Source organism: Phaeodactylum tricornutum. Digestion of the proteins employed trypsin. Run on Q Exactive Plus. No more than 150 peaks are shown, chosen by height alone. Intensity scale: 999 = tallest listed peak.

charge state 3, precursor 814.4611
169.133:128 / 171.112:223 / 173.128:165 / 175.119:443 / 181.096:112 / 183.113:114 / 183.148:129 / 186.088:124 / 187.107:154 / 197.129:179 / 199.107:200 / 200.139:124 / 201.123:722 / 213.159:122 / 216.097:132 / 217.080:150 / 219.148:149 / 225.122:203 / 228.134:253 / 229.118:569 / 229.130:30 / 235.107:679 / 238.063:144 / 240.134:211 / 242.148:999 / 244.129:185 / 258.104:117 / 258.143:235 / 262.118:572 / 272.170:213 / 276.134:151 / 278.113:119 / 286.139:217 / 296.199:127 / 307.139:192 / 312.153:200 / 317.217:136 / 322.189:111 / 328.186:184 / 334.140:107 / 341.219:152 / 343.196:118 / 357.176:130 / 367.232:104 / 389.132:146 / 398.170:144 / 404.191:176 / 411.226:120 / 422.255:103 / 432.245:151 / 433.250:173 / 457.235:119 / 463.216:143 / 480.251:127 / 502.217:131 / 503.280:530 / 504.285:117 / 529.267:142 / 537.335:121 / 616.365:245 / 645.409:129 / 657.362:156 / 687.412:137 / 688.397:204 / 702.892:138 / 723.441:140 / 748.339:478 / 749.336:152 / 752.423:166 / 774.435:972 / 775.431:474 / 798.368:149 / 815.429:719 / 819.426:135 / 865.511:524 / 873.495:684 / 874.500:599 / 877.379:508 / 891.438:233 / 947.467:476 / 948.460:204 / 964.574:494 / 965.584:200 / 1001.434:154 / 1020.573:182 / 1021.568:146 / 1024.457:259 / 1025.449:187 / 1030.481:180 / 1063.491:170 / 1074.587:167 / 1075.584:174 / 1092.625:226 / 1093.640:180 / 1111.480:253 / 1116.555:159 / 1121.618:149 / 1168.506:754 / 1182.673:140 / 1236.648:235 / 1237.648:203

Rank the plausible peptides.
LQGEKPVLVQLDTFVSAIADAVK
Certainty: 99%
Runners-up: none found

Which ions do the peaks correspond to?
m/z 317.217: y3+
m/z 432.245: y4+
m/z 503.280: y5+
m/z 616.365: y6+
m/z 687.412: y7+
m/z 774.435: y8+
m/z 873.495: y9+
m/z 1020.573: y10+
m/z 1121.618: y11+
m/z 1236.648: y12+
m/z 242.148: b2+
m/z 752.423: b7+
m/z 865.511: b8+
m/z 964.574: b9+
m/z 1092.625: b10+
m/z 225.122: b2-NH3+
m/z 702.892: b13-NH3++
m/z 240.134: internal VSA-H2O
m/z 258.143: internal VSA
m/z 286.139: internal DAV
m/z 341.219: internal LVQ
m/z 343.196: internal SAIA
m/z 357.176: internal QLD
m/z 463.216: internal DTFV
m/z 537.335: internal PVLVQ
m/z 504.285: y5+ iso1
m/z 775.431: y8+ iso1
m/z 874.500: y9+ iso1
m/z 965.584: b9+ iso1
m/z 1021.568: y10+ iso1
m/z 1237.648: y12+ iso1

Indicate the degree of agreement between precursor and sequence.
Calculation gives m/z 814.4599, hence an error of +1.5 ppm.

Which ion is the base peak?
m/z 242.148: b2+, the first 2 residues (LQ), charge 1+.

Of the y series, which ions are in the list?
y3, y4, y5, y6, y7, y8, y9, y10, y11 and y12.

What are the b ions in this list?
b2, b7, b8, b9 and b10.